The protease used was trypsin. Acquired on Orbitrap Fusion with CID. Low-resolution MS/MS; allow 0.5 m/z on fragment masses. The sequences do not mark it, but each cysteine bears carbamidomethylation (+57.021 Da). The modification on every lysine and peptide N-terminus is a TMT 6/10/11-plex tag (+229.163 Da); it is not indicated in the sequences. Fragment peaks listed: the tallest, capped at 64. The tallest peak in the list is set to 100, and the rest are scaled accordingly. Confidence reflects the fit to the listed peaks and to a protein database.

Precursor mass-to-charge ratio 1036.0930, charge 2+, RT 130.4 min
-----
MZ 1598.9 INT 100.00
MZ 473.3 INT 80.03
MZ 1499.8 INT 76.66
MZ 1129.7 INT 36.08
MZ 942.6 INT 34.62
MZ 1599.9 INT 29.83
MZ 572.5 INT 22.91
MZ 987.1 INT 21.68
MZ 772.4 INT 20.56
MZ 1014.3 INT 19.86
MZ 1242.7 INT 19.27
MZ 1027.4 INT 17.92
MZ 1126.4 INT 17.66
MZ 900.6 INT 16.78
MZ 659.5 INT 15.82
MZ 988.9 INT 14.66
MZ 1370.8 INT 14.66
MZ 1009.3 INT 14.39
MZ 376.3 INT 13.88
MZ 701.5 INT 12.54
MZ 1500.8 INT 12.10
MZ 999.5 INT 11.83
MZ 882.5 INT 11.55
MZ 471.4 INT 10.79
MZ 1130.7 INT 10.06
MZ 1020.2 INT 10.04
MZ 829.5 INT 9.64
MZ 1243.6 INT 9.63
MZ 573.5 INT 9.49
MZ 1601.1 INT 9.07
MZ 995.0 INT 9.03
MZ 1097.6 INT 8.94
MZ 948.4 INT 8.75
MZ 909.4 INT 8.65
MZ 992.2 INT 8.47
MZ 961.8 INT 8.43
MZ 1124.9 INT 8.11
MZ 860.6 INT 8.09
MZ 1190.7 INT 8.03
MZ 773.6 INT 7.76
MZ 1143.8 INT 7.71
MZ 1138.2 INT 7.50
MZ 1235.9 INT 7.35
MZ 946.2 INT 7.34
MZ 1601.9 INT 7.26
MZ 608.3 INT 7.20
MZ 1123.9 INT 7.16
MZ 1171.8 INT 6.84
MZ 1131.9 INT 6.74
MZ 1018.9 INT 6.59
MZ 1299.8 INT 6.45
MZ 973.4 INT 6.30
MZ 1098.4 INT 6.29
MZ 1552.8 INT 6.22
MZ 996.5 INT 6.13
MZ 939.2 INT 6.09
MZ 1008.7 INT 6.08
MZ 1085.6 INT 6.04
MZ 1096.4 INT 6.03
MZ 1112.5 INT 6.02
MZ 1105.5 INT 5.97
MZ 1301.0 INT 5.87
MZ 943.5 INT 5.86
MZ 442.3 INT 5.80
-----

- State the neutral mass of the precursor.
  Computed: 2070.171 Da. Method: (m/z − 1.00728) × 2.

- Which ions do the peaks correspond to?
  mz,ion
376.3,y1
471.4,b3
473.3,y2
572.5,y3 or b4
659.5,b5
701.5,y4
772.4,b6
829.5,y5
882.5,b7-H2O
900.6,b7
942.6,y6
943.5,y6 M+1
996.5,b8-H2O
1027.4,parent-H2O++
1112.5,b9-NH3
1129.7,b9
1130.7,b9 M+1
1171.8,y8
1242.7,b10
1243.6,b10 M+1
1299.8,y9
1301.0,y9 M+1
1370.8,b11
1499.8,y11 or b12
1598.9,b13
1599.9,b13 M+1

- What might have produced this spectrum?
  GLATSLQNDLQEVPK
ID confidence: high